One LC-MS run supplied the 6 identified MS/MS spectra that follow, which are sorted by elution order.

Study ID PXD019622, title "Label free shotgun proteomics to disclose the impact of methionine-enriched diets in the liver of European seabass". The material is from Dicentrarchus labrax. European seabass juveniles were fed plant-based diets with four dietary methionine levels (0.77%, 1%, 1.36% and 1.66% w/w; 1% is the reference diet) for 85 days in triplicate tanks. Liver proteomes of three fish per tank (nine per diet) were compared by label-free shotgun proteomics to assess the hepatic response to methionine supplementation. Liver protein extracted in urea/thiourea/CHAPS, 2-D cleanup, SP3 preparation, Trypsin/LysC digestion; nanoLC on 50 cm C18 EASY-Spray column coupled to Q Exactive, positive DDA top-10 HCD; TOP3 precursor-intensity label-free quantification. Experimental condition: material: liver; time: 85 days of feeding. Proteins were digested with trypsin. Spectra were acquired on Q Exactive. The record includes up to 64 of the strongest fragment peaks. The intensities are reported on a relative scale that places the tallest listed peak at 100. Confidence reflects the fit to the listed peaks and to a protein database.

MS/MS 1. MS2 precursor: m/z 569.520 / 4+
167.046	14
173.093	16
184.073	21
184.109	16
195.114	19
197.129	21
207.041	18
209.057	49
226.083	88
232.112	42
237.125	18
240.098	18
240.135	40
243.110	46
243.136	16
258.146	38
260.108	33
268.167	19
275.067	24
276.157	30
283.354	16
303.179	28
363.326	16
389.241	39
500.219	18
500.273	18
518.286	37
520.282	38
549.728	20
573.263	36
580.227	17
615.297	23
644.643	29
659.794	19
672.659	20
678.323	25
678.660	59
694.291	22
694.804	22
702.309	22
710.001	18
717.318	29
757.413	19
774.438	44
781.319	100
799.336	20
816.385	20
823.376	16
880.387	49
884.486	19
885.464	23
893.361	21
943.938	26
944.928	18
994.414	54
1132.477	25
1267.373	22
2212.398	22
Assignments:
y2 276.16
y3 389.24
y4 518.29
y6 774.44
y8^2+ 520.28
y15^3+ 644.64
y16^3+ 678.32
b2 243.11
y2-18 258.15
y4-18 500.27
y6-17 757.41
y7-18 884.49
y7-17 885.46
b2-17 226.08
y16^3+ iso1 678.66
Suggested sequence: NQTAERDEYEHQQKELEK, 90%

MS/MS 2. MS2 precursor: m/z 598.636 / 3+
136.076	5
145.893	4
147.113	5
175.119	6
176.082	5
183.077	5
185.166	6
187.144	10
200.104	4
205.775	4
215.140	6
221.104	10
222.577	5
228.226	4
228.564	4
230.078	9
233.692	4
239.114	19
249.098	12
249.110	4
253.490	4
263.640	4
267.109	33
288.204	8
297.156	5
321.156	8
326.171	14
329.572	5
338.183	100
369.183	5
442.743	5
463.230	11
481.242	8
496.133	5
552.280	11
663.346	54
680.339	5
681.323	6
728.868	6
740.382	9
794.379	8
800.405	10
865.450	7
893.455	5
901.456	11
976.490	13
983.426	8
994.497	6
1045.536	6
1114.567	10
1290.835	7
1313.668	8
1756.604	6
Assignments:
y1 175.12
y2 338.18
y5 663.35
y6 800.41
y7 901.46
y10 1114.57
y12 1313.67
b2 267.11
b4 481.24
b5 552.28
b6 680.34
b7^2+ 369.18
b8 794.38
b9 893.46
b10 994.50
b14^2+ 728.87
y2-17 321.16
b2-18 249.10
b4-18 463.23
b10-18 976.49
a2 239.11
a9 865.45
internal TI-28 187.14
internal AQ 200.10
internal TI 215.14
internal PID 326.17
imm(Y) 136.08
Suggested sequence: HETIAQGGVTHPIDYR, 99%

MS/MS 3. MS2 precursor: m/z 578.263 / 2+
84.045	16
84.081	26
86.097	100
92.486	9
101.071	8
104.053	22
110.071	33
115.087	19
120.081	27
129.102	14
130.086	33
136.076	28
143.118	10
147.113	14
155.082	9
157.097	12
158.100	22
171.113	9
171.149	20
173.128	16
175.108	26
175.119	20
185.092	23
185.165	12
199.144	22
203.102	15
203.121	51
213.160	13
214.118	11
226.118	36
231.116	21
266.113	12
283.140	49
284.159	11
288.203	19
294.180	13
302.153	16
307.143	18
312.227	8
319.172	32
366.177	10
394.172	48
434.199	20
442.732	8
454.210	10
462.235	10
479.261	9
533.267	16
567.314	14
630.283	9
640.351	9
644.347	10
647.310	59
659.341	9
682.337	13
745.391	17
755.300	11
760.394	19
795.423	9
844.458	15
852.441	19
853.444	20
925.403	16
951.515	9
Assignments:
y1 147.11
y2 307.14
y3 454.21
y6 755.30
y8 925.40
b2 231.12
b3 302.15
y1-18 129.10
y1-17 130.09
a2 203.12
imm(K-17) 84.08
imm(M) 104.05
imm(F) 120.08
Suggested sequence: MVAVADDFC[+57.0215]K, 99%

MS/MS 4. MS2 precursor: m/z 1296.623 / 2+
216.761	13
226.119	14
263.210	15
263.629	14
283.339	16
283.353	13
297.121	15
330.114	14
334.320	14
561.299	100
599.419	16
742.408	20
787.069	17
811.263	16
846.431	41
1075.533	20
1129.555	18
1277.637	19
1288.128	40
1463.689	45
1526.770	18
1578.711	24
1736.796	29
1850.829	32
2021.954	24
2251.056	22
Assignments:
y5 561.30
y8 846.43
y10 1075.53
y12 1277.64
y14 1463.69
y15 1578.71
y17 1736.80
y18 1850.83
b8 742.41
b12 1129.56
p-17^2+ 1288.13
Suggested sequence: VDKGTAGLNGTDGETTTQGLDGLSER, 90%

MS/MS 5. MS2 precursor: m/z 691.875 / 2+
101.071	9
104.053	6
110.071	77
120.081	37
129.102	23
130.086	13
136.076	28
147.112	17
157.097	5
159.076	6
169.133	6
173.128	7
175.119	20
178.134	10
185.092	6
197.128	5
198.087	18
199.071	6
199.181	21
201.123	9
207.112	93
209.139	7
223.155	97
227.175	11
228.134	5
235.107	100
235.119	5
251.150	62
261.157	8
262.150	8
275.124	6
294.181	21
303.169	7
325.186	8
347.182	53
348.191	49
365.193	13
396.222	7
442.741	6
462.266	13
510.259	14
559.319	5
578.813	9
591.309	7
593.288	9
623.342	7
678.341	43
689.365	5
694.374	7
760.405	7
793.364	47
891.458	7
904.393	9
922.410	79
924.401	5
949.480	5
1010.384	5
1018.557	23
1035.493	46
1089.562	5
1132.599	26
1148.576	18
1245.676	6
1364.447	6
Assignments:
y1 147.11
y2 294.18
y4 510.26
y5 623.34
y6 694.37
y9 1018.56
y10 1132.60
y11 1245.68
b2 251.15
b3 365.19
b6 689.37
b7 760.41
b10 1089.56
y1-18 129.10
y1-17 130.09
b3-18 347.18
a2 223.16
internal INP 325.19
internal PVQA 396.22
imm(Q) 101.07
imm(H) 110.07
imm(F) 120.08
Suggested sequence: HINPVQALSEFK, 99%

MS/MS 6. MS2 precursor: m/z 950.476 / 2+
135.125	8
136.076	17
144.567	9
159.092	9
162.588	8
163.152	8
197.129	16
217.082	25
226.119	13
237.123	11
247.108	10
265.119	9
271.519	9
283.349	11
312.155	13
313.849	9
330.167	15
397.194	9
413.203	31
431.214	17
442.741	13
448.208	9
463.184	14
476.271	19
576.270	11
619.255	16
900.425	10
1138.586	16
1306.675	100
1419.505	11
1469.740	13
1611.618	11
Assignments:
y4 476.27
y10 1138.59
y12 1306.68
y13 1469.74
b2 217.08
b3 330.17
b4 431.21
b3-18 312.16
b4-18 413.20
b5-18 576.27
internal PAG 226.12
internal TY-28 237.12
internal TY-18 247.11
internal TY 265.12
internal PAGFMD 619.26
imm(Y) 136.08
Suggested sequence: TDITYPAGFMDVISIEK, 90%